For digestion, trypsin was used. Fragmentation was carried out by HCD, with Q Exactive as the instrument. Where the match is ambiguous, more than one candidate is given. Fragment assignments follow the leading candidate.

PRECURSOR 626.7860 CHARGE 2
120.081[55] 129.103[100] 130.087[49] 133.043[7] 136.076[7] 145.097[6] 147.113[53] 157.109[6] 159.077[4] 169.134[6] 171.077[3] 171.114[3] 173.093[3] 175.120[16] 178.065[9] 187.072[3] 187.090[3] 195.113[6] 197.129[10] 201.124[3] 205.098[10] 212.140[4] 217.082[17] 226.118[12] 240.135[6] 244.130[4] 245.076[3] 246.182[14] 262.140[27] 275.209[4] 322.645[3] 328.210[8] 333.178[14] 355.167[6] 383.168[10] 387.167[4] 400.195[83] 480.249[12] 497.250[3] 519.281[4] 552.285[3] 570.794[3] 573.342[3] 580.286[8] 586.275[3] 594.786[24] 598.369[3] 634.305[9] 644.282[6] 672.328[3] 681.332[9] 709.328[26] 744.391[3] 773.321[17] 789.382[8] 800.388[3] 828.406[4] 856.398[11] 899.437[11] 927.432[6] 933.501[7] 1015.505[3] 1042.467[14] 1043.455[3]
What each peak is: 147.11 is y1 +K, 262.14 is y2 +D, 333.18 is y3 +A, 480.25 is y4 +F, 400.20 is b3 +RQD, 497.25 is b4 +P, 644.28 is b5 +M(+15.99), 322.65 is b5 2+, 773.32 is b6 +E, 387.17 is b6 2+, 129.10 is y1-H2O, 130.09 is y1-NH3, 244.13 is y2-H2O, 789.38 is y7-CH4SO, 383.17 is b3-NH3, 580.29 is b5-CH4SO, 709.33 is b6-CH4SO, 856.40 is b7-CH4SO, 927.43 is b8-CH4SO, 1042.47 is b9-CH4SO, 594.79 is precursor-CH4SO 2+, 159.08 is int(AD-CO), 187.07 is int(AD), 120.08 is F immonium
Candidate peptides: {"RQDPM(+15.99)EFADK": "99%"}
PTMs: oxidation on M5 | Molecular formula: C52H81N15O19S | Calculated mass: 1251.5554 Da | Precursor mass error: +1.6 ppm | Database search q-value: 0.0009 | Measured neutral mass: 1251.557 Da | Stretches of unproven order: R1-D3